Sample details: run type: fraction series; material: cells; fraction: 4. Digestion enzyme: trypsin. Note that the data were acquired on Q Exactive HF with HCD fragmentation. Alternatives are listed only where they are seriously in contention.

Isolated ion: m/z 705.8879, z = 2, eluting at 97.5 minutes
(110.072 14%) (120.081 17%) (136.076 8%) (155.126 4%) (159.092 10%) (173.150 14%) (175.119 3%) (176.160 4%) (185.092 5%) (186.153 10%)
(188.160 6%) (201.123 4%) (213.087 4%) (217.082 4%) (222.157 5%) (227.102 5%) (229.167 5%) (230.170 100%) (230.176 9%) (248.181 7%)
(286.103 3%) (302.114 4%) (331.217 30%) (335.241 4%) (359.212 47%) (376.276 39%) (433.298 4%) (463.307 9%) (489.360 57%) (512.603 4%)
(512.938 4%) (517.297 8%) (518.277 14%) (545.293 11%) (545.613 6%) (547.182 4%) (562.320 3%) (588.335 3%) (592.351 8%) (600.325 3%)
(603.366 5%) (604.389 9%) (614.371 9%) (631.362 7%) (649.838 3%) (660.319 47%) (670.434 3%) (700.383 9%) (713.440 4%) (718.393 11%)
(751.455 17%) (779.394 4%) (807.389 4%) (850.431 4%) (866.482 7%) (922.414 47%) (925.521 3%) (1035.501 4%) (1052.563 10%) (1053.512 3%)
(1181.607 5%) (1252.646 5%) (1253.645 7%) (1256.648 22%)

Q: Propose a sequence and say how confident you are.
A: (tmt)-EWDFDLK(tmt), probability 99%

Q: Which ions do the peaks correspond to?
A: Imm-F (120.081); Imm-W (159.092); intact tag (230.170); internal-WD (302.114); a1 (331.217); b1 (359.212); y1 (376.276); y2 (489.360); a2 (517.297); b2 (545.293); y3 (604.389); b3 (660.319); y4 (751.455); a4 (779.394); b4 (807.389); y5 (866.482); b5 (922.414); b6 (1035.501); y6 (1052.563)